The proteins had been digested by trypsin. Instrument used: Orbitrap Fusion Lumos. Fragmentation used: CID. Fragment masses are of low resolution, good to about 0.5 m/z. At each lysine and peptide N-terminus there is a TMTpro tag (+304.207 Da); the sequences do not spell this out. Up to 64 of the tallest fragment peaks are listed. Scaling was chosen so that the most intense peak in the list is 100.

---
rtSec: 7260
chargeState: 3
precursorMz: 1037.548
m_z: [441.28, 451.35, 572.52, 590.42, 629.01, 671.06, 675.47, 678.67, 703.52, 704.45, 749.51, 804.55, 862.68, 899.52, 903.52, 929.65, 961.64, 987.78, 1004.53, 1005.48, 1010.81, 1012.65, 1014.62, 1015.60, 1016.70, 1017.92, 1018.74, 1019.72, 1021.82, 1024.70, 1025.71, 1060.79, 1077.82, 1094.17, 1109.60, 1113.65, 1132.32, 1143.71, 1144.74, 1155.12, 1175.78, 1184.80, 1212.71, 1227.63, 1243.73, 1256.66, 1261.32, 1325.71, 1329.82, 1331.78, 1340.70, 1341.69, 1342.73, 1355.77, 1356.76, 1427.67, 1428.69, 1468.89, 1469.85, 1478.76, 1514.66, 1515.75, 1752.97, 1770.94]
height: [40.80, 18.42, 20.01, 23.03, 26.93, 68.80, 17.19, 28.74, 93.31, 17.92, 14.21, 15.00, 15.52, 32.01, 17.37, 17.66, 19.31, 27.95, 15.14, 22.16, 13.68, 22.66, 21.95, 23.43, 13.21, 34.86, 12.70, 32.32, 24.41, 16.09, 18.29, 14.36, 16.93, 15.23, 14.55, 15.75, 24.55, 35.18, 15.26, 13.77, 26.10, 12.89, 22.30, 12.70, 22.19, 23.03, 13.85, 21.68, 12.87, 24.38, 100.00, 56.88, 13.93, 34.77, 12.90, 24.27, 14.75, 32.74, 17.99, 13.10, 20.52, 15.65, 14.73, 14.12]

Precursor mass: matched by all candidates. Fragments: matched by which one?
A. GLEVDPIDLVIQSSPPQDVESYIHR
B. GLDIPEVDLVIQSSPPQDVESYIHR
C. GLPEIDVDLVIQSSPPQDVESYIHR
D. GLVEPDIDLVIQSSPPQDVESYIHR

Final answer: B, GLDIPEVDLVIQSSPPQDVESYIHR.

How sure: very strong, 99%
Ions assigned:
| m/z | ion |
|---|---|
| 804.55 | y6 |
| 903.52 | y7 |
| 1243.73 | y10 |
| 1340.70 | y11 |
| 671.06 | y11^2 |
| 1427.67 | y12 |
| 1514.66 | y13 |
| 1261.32 | y22^2 |
| 590.42 | b3 |
| 703.52 | b4 |
| 929.65 | b6 |
| 1143.71 | b8 |
| 1256.66 | b9 |
| 629.01 | b9^2 |
| 1355.77 | b10 |
| 1770.94 | b14 |
| 1752.97 | b14-18 |
| 572.52 | b8^2 or b3-18 |
| 675.47 | y5 or a4 |
| 1468.89 | b11 or b24^2 |
| 704.45 | b4 13C |
| 1144.74 | b8 13C |
| 1341.69 | y11 13C |
| 1356.76 | b10 13C |
| 1428.69 | y12 13C |
| 1515.75 | y13 13C |